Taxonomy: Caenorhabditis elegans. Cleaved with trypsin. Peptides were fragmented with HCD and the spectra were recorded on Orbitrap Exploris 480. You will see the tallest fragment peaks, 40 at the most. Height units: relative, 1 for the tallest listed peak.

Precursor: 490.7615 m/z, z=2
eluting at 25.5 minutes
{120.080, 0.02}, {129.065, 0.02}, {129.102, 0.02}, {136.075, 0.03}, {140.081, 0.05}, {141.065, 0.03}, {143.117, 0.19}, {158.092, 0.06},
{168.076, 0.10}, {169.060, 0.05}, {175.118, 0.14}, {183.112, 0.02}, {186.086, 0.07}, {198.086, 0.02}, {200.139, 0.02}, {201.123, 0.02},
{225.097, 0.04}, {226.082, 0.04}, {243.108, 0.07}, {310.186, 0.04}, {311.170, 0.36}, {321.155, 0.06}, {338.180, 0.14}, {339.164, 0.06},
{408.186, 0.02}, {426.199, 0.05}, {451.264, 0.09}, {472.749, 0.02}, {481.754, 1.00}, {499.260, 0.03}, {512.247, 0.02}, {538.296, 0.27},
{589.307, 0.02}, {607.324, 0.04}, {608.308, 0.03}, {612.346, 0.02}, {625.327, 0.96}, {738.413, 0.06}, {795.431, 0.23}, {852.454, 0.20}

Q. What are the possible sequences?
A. QGGISSIYR
Assignment confidence: 0.99

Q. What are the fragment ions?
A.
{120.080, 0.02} unassigned, {129.065, 0.02} unassigned, {129.102, 0.02} unassigned, {136.075, 0.03} imm(Y), {140.081, 0.05} unassigned, {141.065, 0.03} unassigned, {143.117, 0.19} unassigned, {158.092, 0.06} a2,
{168.076, 0.10} b2-H2O, {169.060, 0.05} b2-NH3, {175.118, 0.14} y1, {183.112, 0.02} internal-IS-H2O, {186.086, 0.07} b2, {198.086, 0.02} unassigned, {200.139, 0.02} unassigned, {201.123, 0.02} internal-IS,
{225.097, 0.04} b3-H2O, {226.082, 0.04} b3-NH3, {243.108, 0.07} b3, {310.186, 0.04} unassigned, {311.170, 0.36} unassigned, {321.155, 0.06} y2-NH3, {338.180, 0.14} y2, {339.164, 0.06} b4-NH3,
{408.186, 0.02} unassigned, {426.199, 0.05} b5-NH3, {451.264, 0.09} y3, {472.749, 0.02} unassigned, {481.754, 1.00} precursor-H2O^2, {499.260, 0.03} unassigned, {512.247, 0.02} b6-H2O, {538.296, 0.27} y4,
{589.307, 0.02} unassigned, {607.324, 0.04} unassigned, {608.308, 0.03} unassigned, {612.346, 0.02} unassigned, {625.327, 0.96} y5, {738.413, 0.06} y6, {795.431, 0.23} y7, {852.454, 0.20} y8

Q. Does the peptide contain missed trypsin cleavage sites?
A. Zero missed sites.

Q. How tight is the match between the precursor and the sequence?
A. Expected m/z 490.7616; deviation -0.3 ppm.

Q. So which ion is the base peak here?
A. The signal at m/z 481.754 is annotated precursor-H2O^2: the whole peptide after loss of water.

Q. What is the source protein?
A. Protein dif-1 (dif-1, Q27257), residues 159 to 167.